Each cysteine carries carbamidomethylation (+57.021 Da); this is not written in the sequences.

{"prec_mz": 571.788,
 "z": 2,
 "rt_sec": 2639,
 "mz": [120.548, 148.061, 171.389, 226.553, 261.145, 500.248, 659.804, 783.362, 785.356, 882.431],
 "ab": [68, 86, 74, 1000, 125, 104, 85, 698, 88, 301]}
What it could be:
  REDVPADVIE, probability 0.90
Modifications: none
Formula: C48H79N13O19
Calculated mass: 1141.5615 Da
Explained intensity: 50%
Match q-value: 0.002
Residues whose order the peaks leave open: R1-V4, P5-D7
Annotated peaks:
148.061 y1
261.145 y2
500.248 b4
783.362 b7
882.431 b8

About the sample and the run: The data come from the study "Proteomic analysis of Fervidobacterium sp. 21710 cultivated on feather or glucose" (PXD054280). Sample details: organism: Fervidobacterium sp; strain: DSM 21710; genome: CP126500. The proteins underwent trypsin digestion. For these measurements the instrument was Orbitrap Exploris 480.